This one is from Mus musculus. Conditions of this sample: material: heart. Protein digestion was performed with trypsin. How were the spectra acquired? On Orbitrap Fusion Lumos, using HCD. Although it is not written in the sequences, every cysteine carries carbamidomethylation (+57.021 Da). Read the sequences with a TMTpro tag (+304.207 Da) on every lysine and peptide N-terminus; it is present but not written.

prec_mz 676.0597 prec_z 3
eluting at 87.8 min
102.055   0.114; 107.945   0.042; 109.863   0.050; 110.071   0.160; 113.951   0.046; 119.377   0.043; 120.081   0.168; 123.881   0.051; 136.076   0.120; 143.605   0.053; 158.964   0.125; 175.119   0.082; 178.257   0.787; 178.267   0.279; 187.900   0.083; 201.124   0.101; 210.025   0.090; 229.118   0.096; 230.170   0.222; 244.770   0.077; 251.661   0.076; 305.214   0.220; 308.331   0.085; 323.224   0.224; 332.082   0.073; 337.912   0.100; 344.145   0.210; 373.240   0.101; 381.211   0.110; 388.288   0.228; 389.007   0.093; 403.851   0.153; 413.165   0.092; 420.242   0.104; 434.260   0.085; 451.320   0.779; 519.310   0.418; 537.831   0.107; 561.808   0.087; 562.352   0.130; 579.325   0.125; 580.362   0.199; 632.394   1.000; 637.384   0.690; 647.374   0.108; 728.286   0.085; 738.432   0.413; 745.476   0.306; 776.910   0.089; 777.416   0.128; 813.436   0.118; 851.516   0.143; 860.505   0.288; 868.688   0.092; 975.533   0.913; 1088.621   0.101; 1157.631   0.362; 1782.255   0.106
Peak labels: 632.394 b3, 975.533 b6, 451.320 y1, 637.384 y3, 519.310 b2, 738.432 y4, 1157.631 b8-H2O, 745.476 b4, 860.505 b5, 305.214 intact tag, 344.145 int. LDD, 580.362 y2, 851.516 y5, 562.352 y2-H2O, 102.055 Imm-E, 420.242 b1, 1088.621 b7, 201.124 int. LS, 229.118 int. LD
Hits:
  DVILDDLSLTGEK [very high, 99%]
Elemental formula: C77[13C]14H154N16[15N]4O30 | Precursor error: +4.0 ppm | Explained intensity: 57% | Measured neutral mass: 2025.157 Da | Stretches of unproven order: none